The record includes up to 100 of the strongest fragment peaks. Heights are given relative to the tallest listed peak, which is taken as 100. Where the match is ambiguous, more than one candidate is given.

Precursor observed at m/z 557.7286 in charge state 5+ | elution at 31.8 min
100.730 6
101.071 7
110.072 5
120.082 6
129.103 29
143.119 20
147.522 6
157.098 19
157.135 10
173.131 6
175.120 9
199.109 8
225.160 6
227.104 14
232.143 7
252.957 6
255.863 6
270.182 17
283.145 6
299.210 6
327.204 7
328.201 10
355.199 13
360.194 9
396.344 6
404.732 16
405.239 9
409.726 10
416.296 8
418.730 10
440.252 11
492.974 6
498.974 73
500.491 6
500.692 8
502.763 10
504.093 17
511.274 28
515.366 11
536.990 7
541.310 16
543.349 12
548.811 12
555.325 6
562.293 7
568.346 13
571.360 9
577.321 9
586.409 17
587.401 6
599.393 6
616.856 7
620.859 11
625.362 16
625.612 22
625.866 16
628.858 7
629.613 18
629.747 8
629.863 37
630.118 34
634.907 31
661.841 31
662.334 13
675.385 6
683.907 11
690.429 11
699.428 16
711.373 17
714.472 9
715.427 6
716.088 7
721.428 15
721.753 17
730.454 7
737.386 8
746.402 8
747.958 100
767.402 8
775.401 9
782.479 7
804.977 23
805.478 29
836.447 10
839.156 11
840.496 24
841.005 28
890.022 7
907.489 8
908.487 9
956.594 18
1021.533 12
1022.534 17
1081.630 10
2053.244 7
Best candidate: none found
Measured neutral mass: 2783.607 Da

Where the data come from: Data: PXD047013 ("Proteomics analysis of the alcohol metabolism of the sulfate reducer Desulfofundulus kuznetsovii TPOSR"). This one is from Desulfofundulus sp. TPOSR. Cell pellets sonicated in Tris-HCl, reduced (DTT), denatured (urea), alkylated (acrylamide), protein aggregation capture on magnetic beads, trypsin digestion, C8 cleanup; nanoLC C18 50 min gradient, Orbitrap Exploris 480 MS/MS, label-free quantification. Sample conditions: strain: TPOSR (DSM 110707); genome: GCF_011393055.1; material: cells; treatment: lactate (20 mM) as electron donor; time: mid-exponential phase. Protease for the digest: trypsin. Instrument: Orbitrap Exploris 480, HCD.